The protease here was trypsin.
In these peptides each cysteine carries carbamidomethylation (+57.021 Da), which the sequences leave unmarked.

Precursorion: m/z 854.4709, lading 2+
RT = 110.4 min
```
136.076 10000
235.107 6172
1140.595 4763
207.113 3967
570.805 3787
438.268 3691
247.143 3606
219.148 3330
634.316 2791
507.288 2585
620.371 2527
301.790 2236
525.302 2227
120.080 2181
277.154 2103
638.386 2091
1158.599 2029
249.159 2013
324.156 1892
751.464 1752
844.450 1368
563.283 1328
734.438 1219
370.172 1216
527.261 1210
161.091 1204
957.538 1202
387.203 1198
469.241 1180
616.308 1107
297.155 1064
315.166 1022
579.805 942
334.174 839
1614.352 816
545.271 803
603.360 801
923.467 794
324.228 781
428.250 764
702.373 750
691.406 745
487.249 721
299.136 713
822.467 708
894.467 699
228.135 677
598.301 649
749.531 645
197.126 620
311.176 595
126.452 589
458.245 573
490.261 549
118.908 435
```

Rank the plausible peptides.
VFSASAAPLLNSIIYAA
Match probability: 99%

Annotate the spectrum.
  161.091 y2
  324.156 y3
  247.143 b2
  334.174 b3
  563.283 b6
  634.316 b7
  844.450 b9
  957.538 b10
  1158.599 b12
  387.203 b4-H2O
  545.271 b6-H2O
  616.308 b7-H2O
  1140.595 b12-H2O
  219.148 a2
  207.113 internal FS-CO
  228.135 internal LN
  235.107 internal FS
  249.159 internal IY-CO
  277.154 internal IY
  297.155 internal LNS-H2O
  315.166 internal LNS
  324.228 internal PLL
  428.250 internal LLNS
  438.268 internal PLLN
  525.302 internal PLLNS
  638.386 internal PLLNSI
  120.080 immonium F
  136.076 immonium Y

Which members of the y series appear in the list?
y2 and y3.